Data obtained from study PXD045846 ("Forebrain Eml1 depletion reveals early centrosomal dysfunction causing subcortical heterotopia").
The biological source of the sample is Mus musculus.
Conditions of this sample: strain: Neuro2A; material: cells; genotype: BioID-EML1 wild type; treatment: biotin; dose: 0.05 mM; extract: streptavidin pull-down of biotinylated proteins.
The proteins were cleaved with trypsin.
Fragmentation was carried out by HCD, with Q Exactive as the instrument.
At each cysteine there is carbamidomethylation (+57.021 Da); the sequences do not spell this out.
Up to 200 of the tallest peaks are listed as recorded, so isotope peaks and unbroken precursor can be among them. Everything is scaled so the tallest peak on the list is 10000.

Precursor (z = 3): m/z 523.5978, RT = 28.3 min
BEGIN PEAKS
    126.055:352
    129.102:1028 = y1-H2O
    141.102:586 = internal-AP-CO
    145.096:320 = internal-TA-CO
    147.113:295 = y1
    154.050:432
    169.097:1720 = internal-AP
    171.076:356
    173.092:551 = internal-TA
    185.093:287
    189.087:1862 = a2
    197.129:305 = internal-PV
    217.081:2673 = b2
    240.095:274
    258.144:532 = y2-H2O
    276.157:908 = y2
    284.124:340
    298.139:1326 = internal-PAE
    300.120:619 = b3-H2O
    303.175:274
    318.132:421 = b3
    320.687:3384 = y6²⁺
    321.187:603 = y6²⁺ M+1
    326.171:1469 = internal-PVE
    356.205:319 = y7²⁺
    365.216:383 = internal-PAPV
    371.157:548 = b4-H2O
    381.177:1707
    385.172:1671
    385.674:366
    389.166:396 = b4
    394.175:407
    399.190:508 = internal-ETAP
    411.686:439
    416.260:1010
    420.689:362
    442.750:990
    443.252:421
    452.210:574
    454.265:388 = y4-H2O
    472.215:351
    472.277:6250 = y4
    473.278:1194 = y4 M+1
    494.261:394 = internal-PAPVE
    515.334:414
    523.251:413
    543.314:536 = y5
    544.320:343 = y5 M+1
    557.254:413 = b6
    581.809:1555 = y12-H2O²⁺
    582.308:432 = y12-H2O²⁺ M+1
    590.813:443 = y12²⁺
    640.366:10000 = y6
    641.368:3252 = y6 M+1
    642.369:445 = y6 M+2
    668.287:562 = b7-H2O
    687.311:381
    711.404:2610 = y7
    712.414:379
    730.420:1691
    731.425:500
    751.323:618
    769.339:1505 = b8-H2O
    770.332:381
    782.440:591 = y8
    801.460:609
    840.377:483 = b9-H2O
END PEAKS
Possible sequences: {"SETAPAETAAPAPVEK": "99%"}
Modified residues: none; Calculated monoisotopic mass: 1567.7730 Da; Precursor mass error: -0.9 ppm; Intensity explained: 77%; Backbone bonds with an ion: 11 of 15; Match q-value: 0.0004; Observed mass: 1567.772 Da; Order taken from the database: S1-E2, P5-A6, E7-T8, P13-V14